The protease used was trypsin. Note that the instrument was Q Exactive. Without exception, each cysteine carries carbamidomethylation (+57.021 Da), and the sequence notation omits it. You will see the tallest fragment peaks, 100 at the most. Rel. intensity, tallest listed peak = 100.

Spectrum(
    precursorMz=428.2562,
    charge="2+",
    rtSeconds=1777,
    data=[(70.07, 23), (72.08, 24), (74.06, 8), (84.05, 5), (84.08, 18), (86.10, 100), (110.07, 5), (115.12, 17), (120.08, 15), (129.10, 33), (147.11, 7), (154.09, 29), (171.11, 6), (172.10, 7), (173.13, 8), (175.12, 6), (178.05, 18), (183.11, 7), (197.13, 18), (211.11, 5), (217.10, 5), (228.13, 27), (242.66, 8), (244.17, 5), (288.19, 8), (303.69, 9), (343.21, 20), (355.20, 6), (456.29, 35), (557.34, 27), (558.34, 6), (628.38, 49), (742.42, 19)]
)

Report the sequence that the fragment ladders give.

Precursor at m/z 428.2562 and 2+, hence neutral mass 854.498 Da.

y ladder, read from the C-terminal end, beginning with water plus a proton (19.018):
y1 175.12: +156.10 = R
y3 343.21: +168.09 = possibly A + P
y4 456.29: +113.08 = L/I
y5 557.34: +101.05 = T
y6 628.38: +71.04 = A
y7 742.42: +114.04 = N
From the last y ion to the intact peptide (MH+): 113.09 = L/I

From these steps alone: LNATL[gap 168.09]R. L is written for L/I.

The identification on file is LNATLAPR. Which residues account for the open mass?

168.09 Da is AP, whose residues add up to 168.090.
Calculated mass 854.497 Da; observed 854.498 Da.

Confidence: very high, 99%
Peaks accounted for: 175.12 [y(1) +R], 343.21 [y(3) +AP], 456.29 [y(4) +L], 557.34 [y(5) +T], 628.38 [y(6) +A], 742.42 [y(7) +N], 228.13 [b(2) +LN], 211.11 [b(2)-NH3], 70.07 [imm P], 74.06 [imm T], 86.10 [imm L/I]